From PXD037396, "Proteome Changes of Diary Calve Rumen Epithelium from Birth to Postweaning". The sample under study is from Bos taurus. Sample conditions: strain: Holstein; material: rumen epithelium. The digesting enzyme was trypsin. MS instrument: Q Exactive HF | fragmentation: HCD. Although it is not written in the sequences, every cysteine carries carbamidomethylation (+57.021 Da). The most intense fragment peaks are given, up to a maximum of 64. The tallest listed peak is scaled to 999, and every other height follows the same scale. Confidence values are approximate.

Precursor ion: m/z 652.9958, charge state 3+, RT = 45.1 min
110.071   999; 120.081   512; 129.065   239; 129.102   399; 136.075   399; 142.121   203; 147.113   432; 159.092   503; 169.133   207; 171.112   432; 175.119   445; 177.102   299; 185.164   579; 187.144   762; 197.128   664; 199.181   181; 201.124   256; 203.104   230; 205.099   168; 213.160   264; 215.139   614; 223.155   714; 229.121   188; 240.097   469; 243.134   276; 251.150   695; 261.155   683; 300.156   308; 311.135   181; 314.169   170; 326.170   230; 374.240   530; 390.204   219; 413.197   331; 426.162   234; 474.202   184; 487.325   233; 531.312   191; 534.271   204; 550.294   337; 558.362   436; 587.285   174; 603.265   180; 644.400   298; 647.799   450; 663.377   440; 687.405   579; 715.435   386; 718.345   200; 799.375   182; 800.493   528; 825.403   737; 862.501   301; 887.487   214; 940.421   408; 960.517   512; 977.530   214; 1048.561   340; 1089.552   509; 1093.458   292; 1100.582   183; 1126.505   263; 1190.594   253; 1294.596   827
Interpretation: HLGLEIPAWDGPHMVER [secure, 99%]
Modified residues: none | Formula: C88H133N25O24S | Precursor error: -1.0 ppm | Share of listed intensity explained: 30% | Protein: NAD-dependent protein deacylase sirtuin-6 (SIRT6, A0AAA9SJA1) | Protein positions: 301-317 | Organism: Bos taurus | Residues whose order the peaks leave open: H1-L2, G3-E5, P7-A8, G11-H13, M14-E16
What each peak is: Imm-H = 110.071 | Imm-W = 159.092 | y1 = 175.119 | a2 = 223.155 | b2 = 251.150 | internal GLE = 300.156 | y4 = 534.271 | b5 = 550.294 | y11²⁺ = 647.799 | b6 = 663.377 | y7 = 825.403 | y8 = 940.421 | y9 = 1126.505 | y11 = 1294.596
Further peaks fit a co-eluting peptide: LTECLEAILNK (2+, m/z 652.35): y1 = 147.113 | b2 = 215.139 | y2 = 261.155 | y3 = 374.240 | y4 = 487.325 | y5 = 558.362 | y6 = 687.405 | y8 = 960.517 | y9 = 1089.552